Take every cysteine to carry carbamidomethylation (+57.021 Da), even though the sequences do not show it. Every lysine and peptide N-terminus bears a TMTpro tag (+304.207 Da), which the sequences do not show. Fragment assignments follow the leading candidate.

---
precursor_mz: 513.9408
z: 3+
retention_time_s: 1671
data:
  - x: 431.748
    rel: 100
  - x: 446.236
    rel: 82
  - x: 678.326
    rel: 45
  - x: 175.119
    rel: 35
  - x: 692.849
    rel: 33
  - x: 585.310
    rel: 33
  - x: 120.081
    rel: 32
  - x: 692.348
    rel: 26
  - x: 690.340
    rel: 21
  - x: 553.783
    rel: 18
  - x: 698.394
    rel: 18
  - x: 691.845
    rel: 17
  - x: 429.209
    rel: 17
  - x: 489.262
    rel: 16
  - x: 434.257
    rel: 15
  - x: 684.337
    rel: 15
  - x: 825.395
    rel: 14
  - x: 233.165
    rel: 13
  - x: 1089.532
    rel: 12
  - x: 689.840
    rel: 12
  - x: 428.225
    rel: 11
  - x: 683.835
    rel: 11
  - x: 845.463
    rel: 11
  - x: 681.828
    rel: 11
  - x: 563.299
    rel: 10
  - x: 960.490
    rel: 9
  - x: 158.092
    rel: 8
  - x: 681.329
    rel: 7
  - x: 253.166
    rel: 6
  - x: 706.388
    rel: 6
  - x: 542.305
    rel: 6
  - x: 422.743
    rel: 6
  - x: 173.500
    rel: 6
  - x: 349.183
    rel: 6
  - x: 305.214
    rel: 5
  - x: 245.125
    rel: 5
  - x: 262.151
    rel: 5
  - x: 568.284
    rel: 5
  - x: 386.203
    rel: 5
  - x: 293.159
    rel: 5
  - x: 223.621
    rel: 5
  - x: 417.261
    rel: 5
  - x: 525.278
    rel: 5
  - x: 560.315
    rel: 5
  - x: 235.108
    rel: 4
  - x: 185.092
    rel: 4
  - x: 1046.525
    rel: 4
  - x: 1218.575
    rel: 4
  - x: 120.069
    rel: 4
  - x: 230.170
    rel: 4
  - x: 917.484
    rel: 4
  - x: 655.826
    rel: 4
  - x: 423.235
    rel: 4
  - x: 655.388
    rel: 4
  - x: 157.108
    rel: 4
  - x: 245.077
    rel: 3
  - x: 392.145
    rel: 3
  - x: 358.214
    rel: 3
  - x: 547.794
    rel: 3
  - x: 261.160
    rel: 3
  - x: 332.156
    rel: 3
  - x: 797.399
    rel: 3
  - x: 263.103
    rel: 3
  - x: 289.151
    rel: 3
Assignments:
y1 +R: 175.12
y2 +S: 262.15
y3 +S: 349.18
y4 +P: 446.24
y4++: 223.62
y6++ +IR: 358.21
y7++ +F: 431.75
y8++ +D: 489.26
y9++ +E: 553.78
b1 +E: 434.26
b2 +E: 563.30
b3 +D: 678.33
b4 +F: 825.40
b6++ +IR: 547.79
y1-H2O: 157.11
y1-NH3: 158.09
y2-NH3: 245.13
y3-NH3: 332.16
y4-H2O: 428.23
y4-NH3: 429.21
y5-NH3: 585.31
y5-NH3++: 293.16
y6-NH3: 698.39
y7-NH3: 845.46
y7-H2O++: 422.74
y7-NH3++: 423.24
y8-NH3: 960.49
y9-NH3: 1089.53
a4: 797.40
internal-PS: 185.09
internal-FI-CO: 233.17
internal-DF-CO: 235.11
internal-ED: 245.08
internal-FI: 261.16
internal-DF: 263.10
internal-EDF: 392.15
internal-FIR: 417.26
immonium F: 120.08
whole tag: 305.21
Putative IDs:
- EEDFIRPSSR (prob. 0.99)
Modified residues: only the fixed ones | Molecular formula: C60[13C]7H107N17[15N]2O22 | Monoisotopic mass: 1538.8014 Da | Precursor error: -0.5 ppm | Share of listed intensity explained: 72% | Backbone bonds with an ion: 8 of 9 | Source protein: Protein-tyrosine kinase 2-beta (Ptk2b, P70600) | Organism: Rattus norvegicus | Neutral mass: 1538.801 Da | Residues the ladder does not order: I5-R6

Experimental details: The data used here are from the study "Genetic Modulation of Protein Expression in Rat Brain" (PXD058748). The sample under study is from Rattus norvegicus. Conditions of this sample: material: whole brain. Proteins were subjected to digestion with trypsin. Which instrument and fragmentation? Orbitrap Fusion and HCD.